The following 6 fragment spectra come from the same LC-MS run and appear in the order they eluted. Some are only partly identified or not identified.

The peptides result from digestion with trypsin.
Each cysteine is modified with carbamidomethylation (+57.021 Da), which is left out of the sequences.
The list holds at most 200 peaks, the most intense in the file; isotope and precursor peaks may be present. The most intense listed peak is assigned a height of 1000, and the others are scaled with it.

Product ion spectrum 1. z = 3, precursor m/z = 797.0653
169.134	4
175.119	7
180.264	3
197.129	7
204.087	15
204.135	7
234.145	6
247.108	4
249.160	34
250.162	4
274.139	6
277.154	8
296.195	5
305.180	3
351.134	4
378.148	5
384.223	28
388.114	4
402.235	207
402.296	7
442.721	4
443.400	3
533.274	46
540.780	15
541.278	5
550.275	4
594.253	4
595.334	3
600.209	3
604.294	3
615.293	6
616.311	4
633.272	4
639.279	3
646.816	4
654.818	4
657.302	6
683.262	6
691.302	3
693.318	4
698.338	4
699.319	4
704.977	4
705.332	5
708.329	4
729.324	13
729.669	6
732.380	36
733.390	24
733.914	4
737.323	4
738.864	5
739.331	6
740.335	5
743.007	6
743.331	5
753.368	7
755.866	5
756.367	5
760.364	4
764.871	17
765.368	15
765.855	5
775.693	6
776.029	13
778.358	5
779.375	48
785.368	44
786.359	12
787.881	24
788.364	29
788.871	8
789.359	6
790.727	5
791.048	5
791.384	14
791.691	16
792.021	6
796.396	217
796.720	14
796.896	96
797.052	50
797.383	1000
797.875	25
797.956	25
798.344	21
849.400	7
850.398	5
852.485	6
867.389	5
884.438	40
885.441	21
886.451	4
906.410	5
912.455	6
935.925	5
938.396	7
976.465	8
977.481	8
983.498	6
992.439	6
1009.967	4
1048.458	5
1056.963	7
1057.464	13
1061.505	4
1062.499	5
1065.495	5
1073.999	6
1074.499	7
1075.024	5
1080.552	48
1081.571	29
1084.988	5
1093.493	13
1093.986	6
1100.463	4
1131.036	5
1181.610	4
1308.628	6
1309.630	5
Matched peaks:
- 175.12: y1
- 698.34: y6
- 785.37: y7
- 884.44: y8
- 442.72: y8^2+
- 983.50: y9
- 1080.55: y10
- 540.78: y10^2+
- 1181.61: y11
- 1074.00: y19^2+
- 615.29: b5
- 778.36: b6
- 849.40: b7
- 977.48: b8
- 604.29: b10^2+
- 1308.63: b11
- 654.82: b11^2+
- 646.82: y12-H2O^2+
- 1065.50: y19-NH3^2+
- 1061.51: b9-NH3
- 790.73: prec-H2O^3+
- 791.05: prec-NH3^3+
- 296.20: PVV internal
- 541.28: y10^2+ isotope
- 791.38: prec-NH3^3+ isotope
- 850.40: b7 isotope
- 885.44: y8 isotope
- 886.45: y8 2nd isotope
- 1062.50: b9-NH3 isotope
- 1074.50: y19^2+ isotope
- 1309.63: b11 isotope
Best hit: KIEEDYAKTETPVVSNNSAHR at M+1
Estimated probability: 0.99
Other candidates: none

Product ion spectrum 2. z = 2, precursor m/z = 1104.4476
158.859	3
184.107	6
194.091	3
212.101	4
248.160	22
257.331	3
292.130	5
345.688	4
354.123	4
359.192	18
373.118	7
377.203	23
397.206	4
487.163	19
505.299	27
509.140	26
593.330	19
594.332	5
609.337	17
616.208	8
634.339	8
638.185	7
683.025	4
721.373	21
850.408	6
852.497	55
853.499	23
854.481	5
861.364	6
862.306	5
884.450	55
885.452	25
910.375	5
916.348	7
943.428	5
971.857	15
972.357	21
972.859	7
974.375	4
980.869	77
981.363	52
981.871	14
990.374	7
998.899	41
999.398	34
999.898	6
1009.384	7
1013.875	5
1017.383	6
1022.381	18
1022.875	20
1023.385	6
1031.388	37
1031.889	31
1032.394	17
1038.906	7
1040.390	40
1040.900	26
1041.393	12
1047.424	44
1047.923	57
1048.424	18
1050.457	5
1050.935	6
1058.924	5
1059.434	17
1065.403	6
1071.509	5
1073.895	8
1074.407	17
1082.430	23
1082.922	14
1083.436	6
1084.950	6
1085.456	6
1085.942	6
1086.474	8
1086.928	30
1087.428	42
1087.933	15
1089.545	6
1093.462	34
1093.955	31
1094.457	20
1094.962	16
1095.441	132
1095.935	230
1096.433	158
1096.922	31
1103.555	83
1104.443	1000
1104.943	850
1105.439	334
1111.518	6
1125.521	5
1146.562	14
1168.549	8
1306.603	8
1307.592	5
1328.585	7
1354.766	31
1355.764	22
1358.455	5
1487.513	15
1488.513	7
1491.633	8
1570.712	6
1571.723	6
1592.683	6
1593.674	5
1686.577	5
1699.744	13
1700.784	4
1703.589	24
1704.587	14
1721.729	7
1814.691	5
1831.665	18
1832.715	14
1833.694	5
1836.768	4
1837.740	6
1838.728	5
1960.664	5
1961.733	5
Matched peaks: no ion series assigned
Best hit: none found

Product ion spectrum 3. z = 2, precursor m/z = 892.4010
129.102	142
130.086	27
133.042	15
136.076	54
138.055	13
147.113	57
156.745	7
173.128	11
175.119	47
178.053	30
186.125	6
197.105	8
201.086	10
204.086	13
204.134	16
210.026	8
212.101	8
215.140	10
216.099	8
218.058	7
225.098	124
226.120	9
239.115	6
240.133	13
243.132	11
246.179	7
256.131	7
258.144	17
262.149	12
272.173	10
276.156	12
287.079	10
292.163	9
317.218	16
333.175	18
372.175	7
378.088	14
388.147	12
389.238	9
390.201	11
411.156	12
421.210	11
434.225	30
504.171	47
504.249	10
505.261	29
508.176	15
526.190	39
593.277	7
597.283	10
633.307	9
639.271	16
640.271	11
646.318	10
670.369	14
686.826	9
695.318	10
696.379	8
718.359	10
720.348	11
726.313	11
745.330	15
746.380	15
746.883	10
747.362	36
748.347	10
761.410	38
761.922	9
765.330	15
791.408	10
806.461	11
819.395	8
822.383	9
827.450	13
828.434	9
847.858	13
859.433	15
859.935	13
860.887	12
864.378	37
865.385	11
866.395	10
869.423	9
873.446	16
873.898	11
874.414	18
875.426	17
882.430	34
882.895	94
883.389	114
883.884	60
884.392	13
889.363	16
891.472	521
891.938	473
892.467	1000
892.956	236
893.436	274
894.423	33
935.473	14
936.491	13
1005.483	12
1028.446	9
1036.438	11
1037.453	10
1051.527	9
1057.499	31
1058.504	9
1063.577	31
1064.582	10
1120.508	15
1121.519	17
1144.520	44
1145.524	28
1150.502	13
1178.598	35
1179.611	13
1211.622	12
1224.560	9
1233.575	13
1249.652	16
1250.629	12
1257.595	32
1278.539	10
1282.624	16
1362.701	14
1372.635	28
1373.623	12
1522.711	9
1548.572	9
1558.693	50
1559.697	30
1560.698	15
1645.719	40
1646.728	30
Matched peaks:
- 147.11: y1
- 276.16: y2
- 333.18: y3
- 434.23: y4
- 505.26: y5
- 633.31: y6
- 747.36: y7
- 894.42: y8
- 1057.50: y9
- 1144.52: y10
- 1257.60: y11
- 1372.64: y12
- 686.83: y12^2+
- 1558.69: y14
- 1645.72: y15
- 225.10: b2
- 411.16: b4
- 526.19: b5
- 639.27: b6
- 726.31: b7
- 889.36: b8
- 1036.44: b9
- 1150.50: b10
- 1278.54: b11
- 129.10: y1-H2O
- 130.09: y1-NH3
- 258.14: y2-H2O
- 508.18: b5-H2O
- 745.33: b14-H2O^2+
- 197.11: a2
- 882.90: prec-H2O^2+
- 883.39: prec-NH3^2+
- 136.08: immonium Y
- 640.27: b6 isotope
- 883.88: prec-NH3^2+ isotope
- 884.39: prec-NH3^2+ 2nd isotope
- 1058.50: y9 isotope
- 1145.52: y10 isotope
- 1559.70: y14 isotope
- 1560.70: y14 2nd isotope
- 1646.73: y15 isotope
Best hit: HSGEDLSYFNQATGEK at M+1
Estimated probability: 0.99
Other candidates: none

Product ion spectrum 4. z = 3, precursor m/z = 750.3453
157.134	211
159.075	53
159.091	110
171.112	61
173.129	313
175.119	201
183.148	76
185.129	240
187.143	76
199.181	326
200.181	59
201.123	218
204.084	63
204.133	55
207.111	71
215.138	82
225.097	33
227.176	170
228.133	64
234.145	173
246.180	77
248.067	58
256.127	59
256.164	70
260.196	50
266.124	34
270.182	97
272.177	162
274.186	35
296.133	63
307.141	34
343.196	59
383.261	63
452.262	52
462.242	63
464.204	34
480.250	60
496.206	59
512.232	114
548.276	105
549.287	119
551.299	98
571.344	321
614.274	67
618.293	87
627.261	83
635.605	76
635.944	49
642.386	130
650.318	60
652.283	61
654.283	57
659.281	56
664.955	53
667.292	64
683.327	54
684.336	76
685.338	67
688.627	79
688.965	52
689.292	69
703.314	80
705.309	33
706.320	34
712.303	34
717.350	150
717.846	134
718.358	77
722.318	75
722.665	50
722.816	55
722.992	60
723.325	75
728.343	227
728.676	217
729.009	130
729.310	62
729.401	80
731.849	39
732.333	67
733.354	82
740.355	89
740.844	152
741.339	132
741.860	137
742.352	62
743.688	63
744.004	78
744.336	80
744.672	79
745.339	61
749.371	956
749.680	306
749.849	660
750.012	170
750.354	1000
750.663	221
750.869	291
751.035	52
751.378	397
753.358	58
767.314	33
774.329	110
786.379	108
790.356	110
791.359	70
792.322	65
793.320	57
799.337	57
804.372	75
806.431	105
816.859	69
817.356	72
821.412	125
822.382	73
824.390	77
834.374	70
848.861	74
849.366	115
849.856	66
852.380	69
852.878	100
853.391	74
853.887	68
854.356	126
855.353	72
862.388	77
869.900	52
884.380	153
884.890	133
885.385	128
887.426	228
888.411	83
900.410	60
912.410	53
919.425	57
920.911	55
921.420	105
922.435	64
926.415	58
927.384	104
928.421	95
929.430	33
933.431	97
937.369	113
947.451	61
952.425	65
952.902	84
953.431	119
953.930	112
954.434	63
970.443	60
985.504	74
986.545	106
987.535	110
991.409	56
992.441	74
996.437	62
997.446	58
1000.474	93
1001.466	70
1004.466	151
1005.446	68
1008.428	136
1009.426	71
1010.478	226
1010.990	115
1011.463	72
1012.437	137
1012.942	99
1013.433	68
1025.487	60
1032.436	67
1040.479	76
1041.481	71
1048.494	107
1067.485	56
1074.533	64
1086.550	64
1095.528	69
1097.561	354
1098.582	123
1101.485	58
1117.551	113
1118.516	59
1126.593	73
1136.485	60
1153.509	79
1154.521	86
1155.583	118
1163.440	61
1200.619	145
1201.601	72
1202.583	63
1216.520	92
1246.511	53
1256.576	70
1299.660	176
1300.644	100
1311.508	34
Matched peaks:
- 175.12: y1
- 652.28: y5
- 767.31: y6
- 854.36: y7
- 991.41: y8
- 496.21: y8^2+
- 1163.44: y10
- 712.30: y12^2+
- 792.32: y13^2+
- 848.86: y14^2+
- 884.38: y15^2+
- 952.90: y16^2+
- 996.44: y17^2+
- 185.13: b2
- 256.16: b3
- 343.20: b4
- 480.25: b5
- 551.30: b6
- 740.84: b14^2+
- 921.42: b17^2+
- 703.31: y12-H2O^2+
- 852.38: y15-CH4SO^2+
- 920.91: y16-CH4SO^2+
- 462.24: b5-H2O
- 731.85: b14-H2O^2+
- 912.41: b17-H2O^2+
- 157.13: a2
- 452.26: a5
- 728.34: prec-CH4SO^3+
- 744.00: prec-NH3^3+
- 728.68: prec-CH4SO^3+ isotope
- 729.01: prec-CH4SO^3+ 2nd isotope
- 741.34: b14^2+ isotope
- 744.34: prec-NH3^3+ isotope
- 744.67: prec-NH3^3+ 2nd isotope
- 849.37: y14^2+ isotope
- 852.88: y15-CH4SO^2+ isotope
- 855.35: y7 isotope
Best hit: ALASHALCIFGDHSDVM(ox)ACR at M+2
Estimated probability: 0.99
Other candidates: none

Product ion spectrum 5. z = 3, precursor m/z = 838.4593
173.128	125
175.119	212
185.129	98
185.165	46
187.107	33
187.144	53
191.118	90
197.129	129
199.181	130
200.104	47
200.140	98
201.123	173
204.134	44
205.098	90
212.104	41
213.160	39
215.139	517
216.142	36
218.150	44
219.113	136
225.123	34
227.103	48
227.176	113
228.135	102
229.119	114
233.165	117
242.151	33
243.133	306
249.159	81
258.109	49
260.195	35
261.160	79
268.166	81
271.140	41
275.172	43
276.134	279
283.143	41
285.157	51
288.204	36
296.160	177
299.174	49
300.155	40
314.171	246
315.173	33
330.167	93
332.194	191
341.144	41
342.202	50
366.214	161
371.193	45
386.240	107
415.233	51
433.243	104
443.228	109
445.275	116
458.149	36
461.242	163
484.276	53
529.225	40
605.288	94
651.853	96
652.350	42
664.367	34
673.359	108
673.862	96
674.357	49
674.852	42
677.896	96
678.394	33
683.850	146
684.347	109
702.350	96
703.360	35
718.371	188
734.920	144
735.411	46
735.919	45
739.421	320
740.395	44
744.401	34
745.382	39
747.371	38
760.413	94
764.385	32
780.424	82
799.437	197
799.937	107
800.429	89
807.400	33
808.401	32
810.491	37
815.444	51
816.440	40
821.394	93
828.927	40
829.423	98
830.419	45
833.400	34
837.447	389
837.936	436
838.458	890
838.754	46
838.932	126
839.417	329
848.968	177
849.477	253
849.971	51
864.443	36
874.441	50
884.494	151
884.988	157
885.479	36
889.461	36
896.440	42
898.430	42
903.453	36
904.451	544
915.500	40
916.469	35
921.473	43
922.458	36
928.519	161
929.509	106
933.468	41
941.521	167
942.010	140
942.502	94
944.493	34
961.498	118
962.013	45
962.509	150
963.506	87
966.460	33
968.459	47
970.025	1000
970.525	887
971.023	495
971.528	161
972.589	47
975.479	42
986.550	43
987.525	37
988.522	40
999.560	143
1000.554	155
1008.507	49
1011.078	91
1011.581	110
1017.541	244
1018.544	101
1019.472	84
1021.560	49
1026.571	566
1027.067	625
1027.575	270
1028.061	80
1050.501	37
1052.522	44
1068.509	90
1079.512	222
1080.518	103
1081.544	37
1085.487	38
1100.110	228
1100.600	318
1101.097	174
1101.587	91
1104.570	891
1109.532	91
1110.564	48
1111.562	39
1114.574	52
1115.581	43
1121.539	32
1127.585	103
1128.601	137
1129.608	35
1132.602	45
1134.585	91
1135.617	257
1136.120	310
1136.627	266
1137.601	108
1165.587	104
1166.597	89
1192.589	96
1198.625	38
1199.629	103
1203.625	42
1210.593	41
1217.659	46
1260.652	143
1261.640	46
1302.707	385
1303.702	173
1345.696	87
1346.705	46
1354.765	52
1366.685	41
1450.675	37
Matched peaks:
- 218.15: y2
- 275.17: y3
- 332.19: y4
- 445.28: y5
- 972.59: y10
- 1354.77: y13
- 677.90: y13^2+
- 734.92: y14^2+
- 799.44: y15^2+
- 848.97: y16^2+
- 884.49: y17^2+
- 941.52: y18^2+
- 970.03: y19^2+
- 1026.57: y20^2+
- 1100.11: y21^2+
- 1135.62: y22^2+
- 243.13: b2
- 314.17: b3
- 461.24: b4
- 745.38: b7
- 915.50: b9
- 200.14: y2-H2O
- 201.12: y2-NH3
- 961.50: y19-NH3^2+
- 1017.54: y20-H2O^2+
- 225.12: b2-H2O
- 296.16: b3-H2O
- 443.23: b4-H2O
- 1366.69: b13-H2O
- 933.47: b17-H2O^2+
- 215.14: a2
- 433.24: a4
- 228.14: LGG internal
- 285.16: LGN internal
- 299.17: LGGA internal
- 300.16: AVE internal
- 341.14: ENP internal
- 415.23: PFVA internal
- 216.14: a2 isotope
- 315.17: b3 isotope
- 678.39: y13^2+ isotope
- 799.94: y15^2+ isotope
- 849.48: y16^2+ isotope
- 884.99: y17^2+ isotope
- 970.53: y19^2+ isotope
- 971.02: y19^2+ 2nd isotope
- 971.53: y19^2+ 3rd isotope
- 1027.07: y20^2+ isotope
- 1027.58: y20^2+ 2nd isotope
- 1136.12: y22^2+ isotope
- 1136.63: y22^2+ 2nd isotope
Best hit: EIAFLGNAVENPERPFVAILGGAK at M+1
Estimated probability: 0.99
Other candidates: none

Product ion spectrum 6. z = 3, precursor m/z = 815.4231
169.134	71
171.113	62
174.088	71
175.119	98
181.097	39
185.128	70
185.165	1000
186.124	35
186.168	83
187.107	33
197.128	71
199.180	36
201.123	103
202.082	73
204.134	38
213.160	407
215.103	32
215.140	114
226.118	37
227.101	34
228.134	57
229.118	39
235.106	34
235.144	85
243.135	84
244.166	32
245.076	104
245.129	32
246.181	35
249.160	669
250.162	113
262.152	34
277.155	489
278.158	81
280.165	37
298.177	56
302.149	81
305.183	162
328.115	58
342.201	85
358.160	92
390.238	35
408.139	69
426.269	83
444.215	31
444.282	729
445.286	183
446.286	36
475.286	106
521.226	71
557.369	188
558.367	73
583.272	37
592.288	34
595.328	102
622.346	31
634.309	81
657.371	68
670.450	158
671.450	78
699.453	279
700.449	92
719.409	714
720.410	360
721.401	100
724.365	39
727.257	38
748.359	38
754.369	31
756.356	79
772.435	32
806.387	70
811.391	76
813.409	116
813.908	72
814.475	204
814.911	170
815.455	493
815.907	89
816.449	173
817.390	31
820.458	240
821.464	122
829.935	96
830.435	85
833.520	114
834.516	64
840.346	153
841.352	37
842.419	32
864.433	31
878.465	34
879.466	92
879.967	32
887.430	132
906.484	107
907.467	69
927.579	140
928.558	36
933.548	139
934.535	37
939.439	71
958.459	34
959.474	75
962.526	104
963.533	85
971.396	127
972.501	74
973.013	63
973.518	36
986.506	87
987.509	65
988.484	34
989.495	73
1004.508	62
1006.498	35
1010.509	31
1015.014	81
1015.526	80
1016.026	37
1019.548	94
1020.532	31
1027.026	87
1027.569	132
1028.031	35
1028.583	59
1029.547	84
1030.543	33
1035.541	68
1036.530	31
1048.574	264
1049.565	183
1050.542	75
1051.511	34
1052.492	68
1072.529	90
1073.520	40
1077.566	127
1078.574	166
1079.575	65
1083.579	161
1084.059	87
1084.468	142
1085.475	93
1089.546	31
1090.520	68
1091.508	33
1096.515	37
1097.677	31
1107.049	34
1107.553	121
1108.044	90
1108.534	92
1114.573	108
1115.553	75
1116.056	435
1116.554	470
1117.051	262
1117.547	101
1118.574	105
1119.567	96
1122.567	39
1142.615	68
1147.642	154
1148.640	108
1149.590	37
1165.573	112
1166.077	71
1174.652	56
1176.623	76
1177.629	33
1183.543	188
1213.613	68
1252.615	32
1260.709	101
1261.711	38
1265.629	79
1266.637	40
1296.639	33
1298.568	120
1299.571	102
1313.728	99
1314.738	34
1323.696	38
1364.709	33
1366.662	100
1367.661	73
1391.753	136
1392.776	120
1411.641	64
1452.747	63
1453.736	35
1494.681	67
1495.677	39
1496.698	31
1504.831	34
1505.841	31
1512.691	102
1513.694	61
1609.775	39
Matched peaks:
- 204.13: y2
- 305.18: y3
- 475.29: y5
- 622.35: y6
- 719.41: y7
- 820.46: y8
- 933.55: y9
- 1048.57: y10
- 1147.64: y11
- 1260.71: y12
- 1391.75: y13
- 1504.83: y14
- 878.47: y16^2+
- 986.51: y18^2+
- 1015.01: y19^2+
- 1072.53: y20^2+
- 1116.06: y21^2+
- 1165.57: y22^2+
- 213.16: b2
- 1052.49: b10
- 1183.54: b11
- 1296.64: b12
- 186.12: y2-H2O
- 187.11: y2-NH3
- 201.12: y4-NH3^2+
- 1006.50: y19-NH3^2+
- 1107.05: y21-H2O^2+
- 1107.55: y21-NH3^2+
- 583.27: b11-H2O^2+
- 1004.51: b19-H2O^2+
- 185.17: a2
- 302.15: PFG internal
- 186.17: a2 isotope
- 720.41: y7 isotope
- 821.46: y8 isotope
- 1116.55: y21^2+ isotope
- 1117.05: y21^2+ 2nd isotope
- 1117.55: y21^2+ 3rd isotope
- 1148.64: y11 isotope
- 1166.08: y22^2+ isotope
- 1261.71: y12 isotope
- 1505.84: y14 isotope
Best hit: IVSDGTDNHLMLVDLTPFGLTGK at M+1
Estimated probability: 0.99
Other candidates: none